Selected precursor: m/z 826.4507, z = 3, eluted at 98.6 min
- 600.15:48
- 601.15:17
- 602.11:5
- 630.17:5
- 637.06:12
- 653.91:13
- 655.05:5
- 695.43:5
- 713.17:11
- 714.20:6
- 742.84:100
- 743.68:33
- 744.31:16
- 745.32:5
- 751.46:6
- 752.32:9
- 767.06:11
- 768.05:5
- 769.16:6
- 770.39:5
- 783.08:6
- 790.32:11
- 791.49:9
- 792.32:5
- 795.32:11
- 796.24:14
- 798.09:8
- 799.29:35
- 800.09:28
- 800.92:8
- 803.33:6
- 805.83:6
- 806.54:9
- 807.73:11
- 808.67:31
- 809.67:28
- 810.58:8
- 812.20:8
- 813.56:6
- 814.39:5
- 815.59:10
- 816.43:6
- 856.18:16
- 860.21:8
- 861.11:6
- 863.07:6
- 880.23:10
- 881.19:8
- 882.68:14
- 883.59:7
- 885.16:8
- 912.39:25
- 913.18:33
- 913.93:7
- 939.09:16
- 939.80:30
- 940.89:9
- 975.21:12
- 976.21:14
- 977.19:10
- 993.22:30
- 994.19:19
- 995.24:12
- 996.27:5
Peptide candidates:
1. GYNYGVILIPEGLIDFIPEVQK	high, 90%
Mods: none; Molecular formula: C118H181N25O33; Calculated mass: 2476.3254 Da; Error: +2.0 ppm; Explained intensity: 44%; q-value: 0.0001; Precursor neutral mass: 2476.330 Da; Order not fixed by the main ion series: G1-V6, P10-I14, P18-K22
Assigned peaks: 742.84 -> y_13²⁺ | 600.15 -> y_5 | 799.29 -> y_14²⁺ | 993.22 -> b_9 | 912.39 -> y_16²⁺ | 994.19 -> b_9 13C | 601.15 -> y_5 13C | 976.21 -> b_9-NH3 | 882.68 -> b_16²⁺ | 653.91 -> b_6 | 975.21 -> y_8 | 767.06 -> b_7 | 713.17 -> y_6 | 977.19 -> b_9-NH3 13C | 880.23 -> b_8 | 860.21 -> y_7 | 714.20 -> y_6 13C | 768.05 -> b_7 13C | 655.05 -> b_6 13C

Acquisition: Protease for the digest: trypsin. Fragmentation: CID. Expect fragment mass errors of up to 0.5 m/z.